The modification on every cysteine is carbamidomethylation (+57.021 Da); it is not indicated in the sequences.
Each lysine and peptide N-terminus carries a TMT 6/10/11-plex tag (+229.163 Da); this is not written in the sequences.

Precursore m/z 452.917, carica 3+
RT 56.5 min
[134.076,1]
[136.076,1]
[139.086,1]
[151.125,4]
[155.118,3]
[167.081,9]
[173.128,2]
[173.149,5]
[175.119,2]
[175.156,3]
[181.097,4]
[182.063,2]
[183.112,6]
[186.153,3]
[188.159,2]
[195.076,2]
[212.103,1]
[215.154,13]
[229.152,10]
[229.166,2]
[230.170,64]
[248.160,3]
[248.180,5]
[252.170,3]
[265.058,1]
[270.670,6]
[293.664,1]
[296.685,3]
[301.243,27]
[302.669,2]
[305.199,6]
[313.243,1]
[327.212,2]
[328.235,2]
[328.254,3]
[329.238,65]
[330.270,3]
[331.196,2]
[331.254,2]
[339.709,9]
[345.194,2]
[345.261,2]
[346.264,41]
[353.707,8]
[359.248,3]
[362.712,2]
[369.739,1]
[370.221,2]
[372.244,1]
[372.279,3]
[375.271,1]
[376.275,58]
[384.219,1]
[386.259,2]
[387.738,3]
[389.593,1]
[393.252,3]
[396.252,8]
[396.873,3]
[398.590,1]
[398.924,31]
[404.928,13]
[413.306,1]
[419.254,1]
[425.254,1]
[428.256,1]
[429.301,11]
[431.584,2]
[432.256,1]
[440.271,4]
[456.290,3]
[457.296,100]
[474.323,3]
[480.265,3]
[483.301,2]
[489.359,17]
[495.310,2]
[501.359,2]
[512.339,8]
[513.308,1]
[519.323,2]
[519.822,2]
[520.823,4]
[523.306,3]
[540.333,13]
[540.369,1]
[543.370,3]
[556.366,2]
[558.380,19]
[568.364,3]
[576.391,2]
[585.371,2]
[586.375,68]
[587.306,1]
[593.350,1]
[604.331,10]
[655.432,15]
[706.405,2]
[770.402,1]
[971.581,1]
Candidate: VQM[+15.9949]PS[+79.9663]LK
Match confidence: firm
Modified residues: oxidation on M3 and phosphorylation on S5; Chemical formula: C51[13C]8H104N11[15N]2O18PS; Calculated mass: 1355.7290 Da; Share of listed intensity explained: 51%; Bond coverage: 5 of 6; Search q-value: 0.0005; Source protein: Protein AHNAK2 (AHNAK2, Q8IVF2); Taxon: Homo sapiens; Measured neutral mass: 1355.729 Da
Fragment annotation: 376.275 [y1], 489.359 [y2], 329.238 [b1], 457.296 [b2], 604.331 [b3], 359.248 [y1-NH3], 558.380 [y3-H3PO4], 655.432 [y4-H3PO4], 440.271 [b2-NH3], 540.333 [b3-CH4SO], 587.306 [b3-NH3], 770.402 [b5-H3PO4], 301.243 [a1], 429.301 [a2], 431.584 [p-CH4SO 3+], 265.058 [internal-PS[+79.9663]], 230.170 [tag ion]

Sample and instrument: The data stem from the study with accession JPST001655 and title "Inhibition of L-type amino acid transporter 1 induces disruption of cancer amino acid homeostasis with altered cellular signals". This sample is of Homo sapiens origin. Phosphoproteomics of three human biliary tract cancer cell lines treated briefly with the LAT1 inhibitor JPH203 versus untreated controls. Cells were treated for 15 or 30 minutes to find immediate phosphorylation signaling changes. Sample details: material: biliary tract cancer cells; strain: KKU-100; time: 15 min; extract: Fe(III)-IMAC phosphopeptide enrichment. Proteins were cut into peptides with trypsin. The instrument was Q Exactive.